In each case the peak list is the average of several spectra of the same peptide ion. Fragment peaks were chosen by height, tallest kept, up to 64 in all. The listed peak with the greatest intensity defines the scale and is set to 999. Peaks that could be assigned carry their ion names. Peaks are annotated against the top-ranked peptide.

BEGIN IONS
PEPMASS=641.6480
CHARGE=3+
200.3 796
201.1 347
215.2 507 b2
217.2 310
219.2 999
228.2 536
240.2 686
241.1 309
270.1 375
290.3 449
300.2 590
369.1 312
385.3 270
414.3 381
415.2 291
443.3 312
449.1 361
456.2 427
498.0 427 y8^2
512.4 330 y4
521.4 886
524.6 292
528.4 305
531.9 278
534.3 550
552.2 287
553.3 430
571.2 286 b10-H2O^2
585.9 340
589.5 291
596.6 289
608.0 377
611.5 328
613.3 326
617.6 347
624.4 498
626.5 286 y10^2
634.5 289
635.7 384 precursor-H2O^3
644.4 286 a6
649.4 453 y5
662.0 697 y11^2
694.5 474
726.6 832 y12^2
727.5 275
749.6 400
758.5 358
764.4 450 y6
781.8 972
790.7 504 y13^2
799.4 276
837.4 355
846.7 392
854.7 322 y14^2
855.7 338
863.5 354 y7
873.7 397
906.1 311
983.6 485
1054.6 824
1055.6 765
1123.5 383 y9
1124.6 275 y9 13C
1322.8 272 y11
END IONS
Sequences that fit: {"ITEQEAQEMVDHL[Label:13C(6)]VM[Oxidation]K": "confident"}
Backbone bonds with an ion: 11 of 15
Source protein: Formate acetyltransferase 1 (pflB, P09373)
Organism: Escherichia coli
Residues the ladder does not order: I1-T2, L13-K16

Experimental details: The biological material was derived from Escherichia coli. Precursor fragmentation: HCD. Fragments were measured at unit resolution, so match them within 0.5 m/z.